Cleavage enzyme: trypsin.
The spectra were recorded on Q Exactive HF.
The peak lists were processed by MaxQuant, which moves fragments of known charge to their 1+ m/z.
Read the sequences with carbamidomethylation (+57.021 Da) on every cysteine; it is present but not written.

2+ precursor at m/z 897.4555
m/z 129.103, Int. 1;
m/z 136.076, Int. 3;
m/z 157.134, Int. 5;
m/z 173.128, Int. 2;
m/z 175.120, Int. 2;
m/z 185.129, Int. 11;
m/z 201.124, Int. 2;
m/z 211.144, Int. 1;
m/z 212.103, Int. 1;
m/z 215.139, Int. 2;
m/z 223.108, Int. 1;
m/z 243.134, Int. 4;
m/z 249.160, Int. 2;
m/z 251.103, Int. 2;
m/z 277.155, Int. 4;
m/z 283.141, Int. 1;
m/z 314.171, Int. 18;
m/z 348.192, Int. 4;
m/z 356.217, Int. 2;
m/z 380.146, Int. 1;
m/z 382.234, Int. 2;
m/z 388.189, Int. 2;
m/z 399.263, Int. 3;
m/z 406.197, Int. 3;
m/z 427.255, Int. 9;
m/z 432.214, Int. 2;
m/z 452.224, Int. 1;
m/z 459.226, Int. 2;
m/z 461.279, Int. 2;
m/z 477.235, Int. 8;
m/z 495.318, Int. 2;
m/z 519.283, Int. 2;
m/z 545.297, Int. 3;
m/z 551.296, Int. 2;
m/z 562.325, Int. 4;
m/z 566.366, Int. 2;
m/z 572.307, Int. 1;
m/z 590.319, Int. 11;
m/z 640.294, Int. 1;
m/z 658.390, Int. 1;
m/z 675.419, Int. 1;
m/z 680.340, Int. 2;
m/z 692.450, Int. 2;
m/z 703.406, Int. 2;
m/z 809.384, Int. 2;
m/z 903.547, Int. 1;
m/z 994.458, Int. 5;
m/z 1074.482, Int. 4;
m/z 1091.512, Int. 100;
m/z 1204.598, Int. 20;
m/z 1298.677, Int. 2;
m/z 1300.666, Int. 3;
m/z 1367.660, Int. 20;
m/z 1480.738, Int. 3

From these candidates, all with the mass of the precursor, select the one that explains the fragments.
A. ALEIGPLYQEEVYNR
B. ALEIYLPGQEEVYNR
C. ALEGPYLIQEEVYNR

ALEIYLPGQEEVYNR, listed as B. Tally of matched b and y ions: 10 for A, 15 for B and 8 for C.

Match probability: 99%
Assignments: 175.120 is y1; 452.224 is y3; 551.296 is y4; 680.340 is y5; 809.384 is y6; 994.458 is y8; 1091.512 is y9; 1204.598 is y10; 1367.660 is y11; 1480.738 is y12; 185.129 is b2; 314.171 is b3; 427.255 is b4; 590.319 is b5; 703.406 is b6; 1074.482 is y9-NH3; 572.307 is b5-H2O; 157.134 is a2; 399.263 is a4; 562.325 is a5; 211.144 is int LP; 215.139 is int LE-CO; 243.134 is int LE; 249.160 is int IY-CO; 277.155 is int IY; 283.141 is int PGQ; 356.217 is int LEI; 388.189 is int EIY-H2O; 406.197 is int EIY; 519.283 is int LEIY; 640.294 is int PGQEEV; 136.076 is immonium Y